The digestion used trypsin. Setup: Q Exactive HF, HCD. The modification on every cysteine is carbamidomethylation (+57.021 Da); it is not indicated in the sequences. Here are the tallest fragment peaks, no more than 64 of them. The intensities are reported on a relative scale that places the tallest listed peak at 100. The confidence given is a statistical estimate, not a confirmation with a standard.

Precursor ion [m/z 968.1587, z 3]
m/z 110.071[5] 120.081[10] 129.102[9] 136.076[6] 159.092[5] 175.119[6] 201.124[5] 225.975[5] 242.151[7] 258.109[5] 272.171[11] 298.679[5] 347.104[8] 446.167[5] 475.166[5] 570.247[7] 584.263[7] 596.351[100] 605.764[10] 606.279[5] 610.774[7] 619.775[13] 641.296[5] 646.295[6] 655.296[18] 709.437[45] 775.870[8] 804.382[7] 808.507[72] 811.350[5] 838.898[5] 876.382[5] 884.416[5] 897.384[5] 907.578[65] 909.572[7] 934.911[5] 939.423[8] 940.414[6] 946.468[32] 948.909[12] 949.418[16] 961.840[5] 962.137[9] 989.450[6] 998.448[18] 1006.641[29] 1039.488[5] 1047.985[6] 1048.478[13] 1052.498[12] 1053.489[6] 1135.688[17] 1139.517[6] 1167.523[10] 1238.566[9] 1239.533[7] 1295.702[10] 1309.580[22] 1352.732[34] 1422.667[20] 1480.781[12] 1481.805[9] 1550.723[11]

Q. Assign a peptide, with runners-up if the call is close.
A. VTGHM(+15.99)GPDQLDAALQGCEVVVIPAGVPR
Reliability: 0.99
Competing matches: none in contention

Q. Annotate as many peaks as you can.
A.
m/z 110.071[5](immonium H) 120.081[10](?) 129.102[9](?) 136.076[6](?) 159.092[5](?) 175.119[6](y1) 201.124[5](b2) 225.975[5](?) 242.151[7](int. QL) 258.109[5](int. DAA) 272.171[11](y2) 298.679[5](y6^2) 347.104[8](int. GCE) 446.167[5](int. GCEV) 475.166[5](?) 570.247[7](?) 584.263[7](b11^2) 596.351[100](y6) 605.764[10](?) 606.279[5](?) 610.774[7](b12-H2O^2) 619.775[13](b12^2) 641.296[5](?) 646.295[6](b13-H2O^2) 655.296[18](b13^2) 709.437[45](y7) 775.870[8](b15^2) 804.382[7](b16^2) 808.507[72](y8) 811.350[5](b8) 838.898[5](?) 876.382[5](?) 884.416[5](?) 897.384[5](?) 907.578[65](y9) 909.572[7](?) 934.911[5](?) 939.423[8](?) 940.414[6](b18-NH3^2) 946.468[32](?) 948.909[12](b18^2) 949.418[16](b18^2 isotope) 961.840[5](?) 962.137[9](parent-H2O^3) 989.450[6](b19-H2O^2) 998.448[18](b19^2) 1006.641[29](y10) 1039.488[5](b20-NH3^2) 1047.985[6](b20^2) 1048.478[13](b20^2 isotope) 1052.498[12](b10) 1053.489[6](?) 1135.688[17](y11) 1139.517[6](a11) 1167.523[10](b11) 1238.566[9](b12) 1239.533[7](?) 1295.702[10](y12) 1309.580[22](b13) 1352.732[34](y13) 1422.667[20](b14) 1480.781[12](y14) 1481.805[9](?) 1550.723[11](b15)

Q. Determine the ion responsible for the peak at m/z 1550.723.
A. At m/z 1550.723: b15, corresponding to the first 15 residues (VTGHMGPDQLDAALQ), charge 1+.

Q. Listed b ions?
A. b2, b8, b10, b11, b12, b13, b14, b15, b16, b18, b19 and b20.

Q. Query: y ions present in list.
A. y1, y2, y6, y7, y8, y9, y10, y11, y12, y13 and y14.

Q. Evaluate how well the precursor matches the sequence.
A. The m/z should be 968.1565 in theory, so the error is +2.3 ppm.